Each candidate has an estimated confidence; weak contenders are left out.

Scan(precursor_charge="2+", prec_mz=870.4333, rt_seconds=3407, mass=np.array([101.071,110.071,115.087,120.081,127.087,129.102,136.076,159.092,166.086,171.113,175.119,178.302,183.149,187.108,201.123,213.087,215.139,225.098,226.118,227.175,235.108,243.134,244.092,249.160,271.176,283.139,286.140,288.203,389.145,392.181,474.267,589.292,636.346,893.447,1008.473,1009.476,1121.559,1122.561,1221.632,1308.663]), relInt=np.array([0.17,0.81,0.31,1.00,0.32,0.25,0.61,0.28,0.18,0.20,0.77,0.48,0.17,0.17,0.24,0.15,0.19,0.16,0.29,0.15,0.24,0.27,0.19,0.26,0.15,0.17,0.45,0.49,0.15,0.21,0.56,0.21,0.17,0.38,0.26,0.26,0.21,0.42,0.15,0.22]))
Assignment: LGDFSVIDQEFNSIR
Certainty: 99%
Mods: none; Calculated mass: 1738.8526 Da; Mass error: -0.3 ppm; Bonds covered: 8 of 14; Species: Scylla paramamosain; Residues the ladder does not order: L1-G2, F4-V6, Q9-E10, F11-S13
Annotated peaks:
- imm Q, 101.071
- imm F, 120.081
- b2, 171.113
- y1, 175.119
- y2-17, 271.176
- b3, 286.140
- y2, 288.203
- y5, 636.346
- y7, 893.447
- y8, 1008.473
- y8 isotope, 1009.476
- y9, 1121.559

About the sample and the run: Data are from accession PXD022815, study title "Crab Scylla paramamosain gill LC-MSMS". The sample comes from Scylla paramamosain. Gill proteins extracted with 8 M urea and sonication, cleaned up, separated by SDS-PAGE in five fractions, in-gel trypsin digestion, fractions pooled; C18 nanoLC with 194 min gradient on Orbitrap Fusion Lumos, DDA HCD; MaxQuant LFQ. Proteins were proteolysed with trypsin. Fragmentation was carried out by HCD, with Orbitrap Fusion Lumos as the instrument.